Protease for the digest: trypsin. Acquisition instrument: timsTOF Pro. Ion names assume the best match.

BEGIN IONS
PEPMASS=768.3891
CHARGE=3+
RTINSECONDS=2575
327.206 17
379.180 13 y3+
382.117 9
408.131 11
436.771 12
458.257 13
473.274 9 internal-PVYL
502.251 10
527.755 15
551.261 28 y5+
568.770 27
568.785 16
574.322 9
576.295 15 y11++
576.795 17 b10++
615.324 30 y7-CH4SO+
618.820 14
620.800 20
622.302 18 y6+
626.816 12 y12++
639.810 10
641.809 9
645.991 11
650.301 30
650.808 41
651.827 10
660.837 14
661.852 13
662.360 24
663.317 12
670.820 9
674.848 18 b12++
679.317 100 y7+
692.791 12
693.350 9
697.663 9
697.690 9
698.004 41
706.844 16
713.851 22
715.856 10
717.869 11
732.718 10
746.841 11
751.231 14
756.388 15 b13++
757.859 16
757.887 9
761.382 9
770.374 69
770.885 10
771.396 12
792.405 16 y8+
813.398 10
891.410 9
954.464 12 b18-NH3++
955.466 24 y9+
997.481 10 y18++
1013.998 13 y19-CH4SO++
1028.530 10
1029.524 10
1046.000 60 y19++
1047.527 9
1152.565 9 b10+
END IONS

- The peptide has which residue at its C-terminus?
  Arginine, i.e. R.

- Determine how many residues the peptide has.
  A total of 21 residues.

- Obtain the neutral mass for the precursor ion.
  2302.145 Da, where the mass equals 3 times (m/z − 1.00728).

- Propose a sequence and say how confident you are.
  VIPSIQHM[+15.9949]ETPVYLGATAGM[+15.9949]R
ID confidence: 0.99